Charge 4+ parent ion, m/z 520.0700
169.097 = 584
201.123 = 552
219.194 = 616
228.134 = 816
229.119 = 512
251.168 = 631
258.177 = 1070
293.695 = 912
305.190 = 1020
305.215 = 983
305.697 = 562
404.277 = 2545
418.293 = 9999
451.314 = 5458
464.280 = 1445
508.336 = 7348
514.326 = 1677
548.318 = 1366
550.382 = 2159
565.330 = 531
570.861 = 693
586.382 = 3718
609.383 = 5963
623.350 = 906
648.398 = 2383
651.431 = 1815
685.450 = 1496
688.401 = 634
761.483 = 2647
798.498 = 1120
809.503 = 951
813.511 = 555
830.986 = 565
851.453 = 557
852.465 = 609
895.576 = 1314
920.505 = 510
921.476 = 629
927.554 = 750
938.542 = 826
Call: (+304.21)-IPAVQNLVESLTGK(+304.21) (99%)
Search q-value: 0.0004
Protein: Chaperone protein dnaK (dnaK, A0T0H7)
Position in protein: 341-354
Stretches of unproven order: P2-A3, L7-V8, S10-L11
Labelled peaks:
169.097 = 584 <internal-PA>
201.123 = 552 <internal-SL>
219.194 = 616 <?>
228.134 = 816 <internal-VQ>
229.119 = 512 <internal-VE>
251.168 = 631 <?>
258.177 = 1070 <?>
293.695 = 912 <?>
305.190 = 1020 <?>
305.215 = 983 <?>
305.697 = 562 <?>
404.277 = 2545 <?>
418.293 = 9999 <b1>
451.314 = 5458 <y1>
464.280 = 1445 <?>
508.336 = 7348 <y2>
514.326 = 1677 <?>
548.318 = 1366 <?>
550.382 = 2159 <?>
565.330 = 531 <?>
570.861 = 693 <?>
586.382 = 3718 <b3>
609.383 = 5963 <y3>
623.350 = 906 <internal-PAVQNL>
648.398 = 2383 <?>
651.431 = 1815 <?>
685.450 = 1496 <b4>
688.401 = 634 <?>
761.483 = 2647 <?>
798.498 = 1120 <?>
809.503 = 951 <y5>
813.511 = 555 <b5>
830.986 = 565 <?>
851.453 = 557 <?>
852.465 = 609 <?>
895.576 = 1314 <?>
920.505 = 510 <?>
921.476 = 629 <?>
927.554 = 750 <b6>
938.542 = 826 <y6>

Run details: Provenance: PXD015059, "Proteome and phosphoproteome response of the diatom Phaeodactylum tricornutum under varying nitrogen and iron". Species of origin: Phaeodactylum tricornutum. Recorded for this sample: material: cells. Proteins were cut into peptides with trypsin. The peptides were measured on LTQ Orbitrap Velos.